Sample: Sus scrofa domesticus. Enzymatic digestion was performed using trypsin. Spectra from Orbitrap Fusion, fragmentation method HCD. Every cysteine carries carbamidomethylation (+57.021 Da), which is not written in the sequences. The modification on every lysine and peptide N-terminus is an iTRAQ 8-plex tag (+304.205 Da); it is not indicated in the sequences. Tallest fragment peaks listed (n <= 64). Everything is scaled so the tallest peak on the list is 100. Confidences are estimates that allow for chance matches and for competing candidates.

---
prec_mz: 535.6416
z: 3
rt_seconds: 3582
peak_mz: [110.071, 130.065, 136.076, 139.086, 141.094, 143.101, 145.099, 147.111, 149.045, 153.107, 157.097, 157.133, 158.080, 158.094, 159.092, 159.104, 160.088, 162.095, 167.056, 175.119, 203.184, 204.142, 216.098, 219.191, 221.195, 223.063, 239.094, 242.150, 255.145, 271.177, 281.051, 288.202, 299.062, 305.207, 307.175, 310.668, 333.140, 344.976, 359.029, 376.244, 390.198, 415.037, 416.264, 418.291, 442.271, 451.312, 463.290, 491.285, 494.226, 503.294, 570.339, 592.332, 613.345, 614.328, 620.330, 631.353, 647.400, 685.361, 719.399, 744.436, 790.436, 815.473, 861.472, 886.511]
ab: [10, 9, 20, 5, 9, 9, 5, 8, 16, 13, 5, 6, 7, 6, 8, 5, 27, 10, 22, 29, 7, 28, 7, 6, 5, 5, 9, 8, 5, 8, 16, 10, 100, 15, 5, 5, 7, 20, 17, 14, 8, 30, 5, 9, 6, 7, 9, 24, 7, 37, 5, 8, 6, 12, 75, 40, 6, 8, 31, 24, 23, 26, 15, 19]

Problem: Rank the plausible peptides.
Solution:
* WEVAALQSQLR (0.99)

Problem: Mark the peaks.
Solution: y1+ = 175.119, y2+ = 288.202, y3+ = 416.264, y4+ = 503.294, y5+ = 631.353, y6+ = 744.436, y7+ = 815.473, y8+ = 886.511, b1+ = 491.285, b2+ = 620.330, b3+ = 719.399, b4+ = 790.436, b5+ = 861.472, y1-NH3+ = 158.094, y2-NH3+ = 271.177, y5-H2O+ = 613.345, y5-NH3+ = 614.328, y5-H2O++ = 307.175, a1+ = 463.290, a2+ = 592.332, QS internal = 216.098, LQ internal = 242.150, immonium W = 159.092